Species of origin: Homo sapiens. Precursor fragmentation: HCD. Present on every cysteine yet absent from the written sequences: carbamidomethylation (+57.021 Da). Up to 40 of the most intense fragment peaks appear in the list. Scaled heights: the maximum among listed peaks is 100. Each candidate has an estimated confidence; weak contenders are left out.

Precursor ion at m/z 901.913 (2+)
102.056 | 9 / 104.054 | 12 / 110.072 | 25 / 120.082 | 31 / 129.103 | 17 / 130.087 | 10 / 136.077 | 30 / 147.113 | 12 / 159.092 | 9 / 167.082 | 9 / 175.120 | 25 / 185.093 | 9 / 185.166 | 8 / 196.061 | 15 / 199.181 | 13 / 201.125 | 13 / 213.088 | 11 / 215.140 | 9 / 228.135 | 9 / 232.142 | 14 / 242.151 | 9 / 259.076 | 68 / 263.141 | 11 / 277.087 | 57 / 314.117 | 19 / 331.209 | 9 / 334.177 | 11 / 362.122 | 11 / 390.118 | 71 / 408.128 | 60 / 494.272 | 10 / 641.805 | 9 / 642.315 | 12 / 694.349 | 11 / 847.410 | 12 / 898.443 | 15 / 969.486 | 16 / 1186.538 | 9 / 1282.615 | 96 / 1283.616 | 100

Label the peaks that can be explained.
y1 175.120, y2 232.142, y3 331.209, y4 494.272, y6 694.349, y8 898.443, y9 969.486, y12 1282.615, y12(2+) 641.805, b2 277.087, b3 408.128, b2-CH4SO 213.088, b2-H2O 259.076, b3-H2O 390.118, a1 102.056, int. PS-H2O 167.082, int. PS 185.093, int. YV 263.141, immonium M 104.054, immonium F 120.082, immonium Y 136.077, y12 isotope 1283.616

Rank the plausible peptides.
EM[Oxidation]MLPSEAGFAEYVGR, very high, 99%

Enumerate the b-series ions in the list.
b2 and b3.

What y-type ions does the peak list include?
y1, y2, y3, y4, y6, y8, y9 and y12.